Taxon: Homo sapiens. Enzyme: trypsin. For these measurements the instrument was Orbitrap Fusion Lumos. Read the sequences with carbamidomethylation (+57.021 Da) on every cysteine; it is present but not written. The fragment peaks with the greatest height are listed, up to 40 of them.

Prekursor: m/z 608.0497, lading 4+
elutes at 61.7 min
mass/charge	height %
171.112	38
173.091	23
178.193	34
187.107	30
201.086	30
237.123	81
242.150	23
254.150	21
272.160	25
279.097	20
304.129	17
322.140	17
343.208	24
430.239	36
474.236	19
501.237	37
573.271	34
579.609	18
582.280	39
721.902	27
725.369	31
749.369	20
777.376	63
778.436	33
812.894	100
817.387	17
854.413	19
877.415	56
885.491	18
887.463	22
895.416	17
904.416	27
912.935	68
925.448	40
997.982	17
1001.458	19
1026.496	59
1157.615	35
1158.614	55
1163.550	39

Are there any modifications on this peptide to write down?
Negative.

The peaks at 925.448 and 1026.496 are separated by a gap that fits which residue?
The spacing comes out at 101.048. That corresponds to threonine (T), residue mass 101.048.

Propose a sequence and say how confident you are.
LGTYGLAEAGGYLHTAEGTHSPAR
Chance of being right: 99%

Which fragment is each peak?
171.112 is b2; 173.091 is int. TA; 201.086 is int. AE; 242.150 is int. GLA; 254.150 is b3-H2O; 272.160 is b3; 304.129 is int. GTY-H2O; 322.140 is int. GTY; 343.208 is y3; 430.239 is y4; 474.236 is b5-H2O; 573.271 is y11-H2O^2; 582.280 is y11^2; 725.369 is y7; 777.376 is y15^2; 812.894 is y16^2; 854.413 is y8; 877.415 is y17^2; 904.416 is y18-NH3^2; 912.935 is y18^2; 925.448 is y9; 997.982 is y20^2; 1026.496 is y10; 1163.550 is y11

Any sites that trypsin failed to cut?
Count: 0.

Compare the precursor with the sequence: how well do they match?
Calculation gives m/z 608.0516, hence an error of -3.1 ppm.

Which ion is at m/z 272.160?
The annotation at m/z 272.160 is b3, which stands for the first 3 residues (LGT), charge 1+.

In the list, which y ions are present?
y3, y4, y7, y8, y9, y10, y11, y15, y16, y17, y18 and y20.